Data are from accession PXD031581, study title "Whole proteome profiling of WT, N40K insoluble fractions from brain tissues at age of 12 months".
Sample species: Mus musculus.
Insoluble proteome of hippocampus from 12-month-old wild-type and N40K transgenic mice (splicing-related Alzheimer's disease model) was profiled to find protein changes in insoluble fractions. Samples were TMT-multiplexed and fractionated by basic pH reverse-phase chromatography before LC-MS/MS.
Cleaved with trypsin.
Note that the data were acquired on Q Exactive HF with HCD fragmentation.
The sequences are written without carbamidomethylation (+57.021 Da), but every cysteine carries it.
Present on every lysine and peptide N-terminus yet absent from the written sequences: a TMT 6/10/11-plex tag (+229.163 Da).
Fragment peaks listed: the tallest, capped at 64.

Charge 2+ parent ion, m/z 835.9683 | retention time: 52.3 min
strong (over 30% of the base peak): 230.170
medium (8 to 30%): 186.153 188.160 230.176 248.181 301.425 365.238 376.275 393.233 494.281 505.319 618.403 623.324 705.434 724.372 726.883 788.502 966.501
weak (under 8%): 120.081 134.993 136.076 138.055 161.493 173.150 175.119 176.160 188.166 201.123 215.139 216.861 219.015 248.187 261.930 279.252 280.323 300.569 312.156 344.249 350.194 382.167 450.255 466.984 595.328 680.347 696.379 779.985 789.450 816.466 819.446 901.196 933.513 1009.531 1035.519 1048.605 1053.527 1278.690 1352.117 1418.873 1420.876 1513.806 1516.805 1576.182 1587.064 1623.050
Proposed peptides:
  YTETLESIEK [99%]
Mods: only the fixed ones | Elemental formula: C69[13C]8H125N13[15N]2O25 | Monoisotopic mass: 1669.9180 Da | Error: +2.4 ppm | Backbone bonds with an ion: 8 of 9 | Protein match: Guanine nucleotide exchange factor VAV3 (Vav3, Q9R0C8) | Taxon: Mus musculus | Residues whose order the peaks leave open: L5-E6
Peak annotations: 136.076 = immonium Y | 230.170 = tag ion | 365.238 = a1 | 376.275 = y1 | 393.233 = b1 | 494.281 = b2 | 505.319 = y2 | 595.328 = a3 | 618.403 = y3 | 623.324 = b3 | 696.379 = a4 | 705.434 = y4 | 724.372 = b4 | 816.466 = y5-H2O | 819.446 = b5-H2O | 966.501 = b6 | 1035.519 = b7-H2O | 1048.605 = y7 | 1053.527 = b7 | 1278.690 = y9